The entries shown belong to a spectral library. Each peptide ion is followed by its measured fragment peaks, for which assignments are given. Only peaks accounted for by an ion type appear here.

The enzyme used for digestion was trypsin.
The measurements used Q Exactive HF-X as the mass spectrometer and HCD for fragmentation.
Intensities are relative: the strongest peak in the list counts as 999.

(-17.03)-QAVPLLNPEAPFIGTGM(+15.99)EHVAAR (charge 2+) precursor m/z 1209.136
175.122	108	y1
183.152	302	PL-CO internal
211.147	217	PL internal
212.106	52	NP internal
228.137	44	LN internal
246.159	66	y2
298.145	104	PEA internal
317.198	165	y3
324.232	201	PLL internal
341.151	55	NPE internal
351.208	62	a4
379.203	518	b4
412.188	109	NPEA internal
416.268	69	y4
438.277	999	PLLN internal
464.293	408	a5
492.288	990	b5
553.328	88	y5
605.375	362	b6
655.352	49	PEAPFI internal
664.378	114	PLLNPE internal
701.360	130	y13^2
719.421	96	b7
736.877	93	y14^2
817.931	82	y16-CH4SO^2
840.922	53	y16-H2O^2
849.929	409	y16^2
886.433	67	y8
906.952	117	y17^2
928.494	75	b9-NH3
963.492	53	y18^2
980.508	96	y10-CH4SO
987.481	52	y9
1036.567	95	y20-CH4SO^2
1044.504	311	y10
1060.048	50	y20-NH3^2
1068.564	347	y20^2
1157.587	67	y11
1177.142	102	p-CH4SO^2
1200.621	78	p-NH3^2
1337.713	215	y13-CH4SO
1401.714	600	y13
1472.752	152	y14
1634.852	180	y16-CH4SO
1698.854	433	y16
1748.901	56	y17-CH4SO
1812.901	127	y17
ID confidence: 99%

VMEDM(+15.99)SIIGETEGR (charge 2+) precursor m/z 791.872
175.122	89	y1
203.124	575	a2
231.120	328	b2
232.144	156	y2
360.164	67	b3
361.188	77	y3
374.107	86	EDM(+15.99)-H2O internal
376.122	72	MED internal
392.118	76	EDM(+15.99) internal
462.237	250	y4
591.280	74	y5
648.304	999	y6
761.389	898	y7
822.350	63	b7
874.476	202	y8
961.509	354	y9
1044.552	67	y10-CH4SO
1108.538	112	y10
1159.575	98	y11-CH4SO
1223.566	247	y11
1288.619	100	y12-CH4SO
1352.621	180	y12
ID confidence: 99%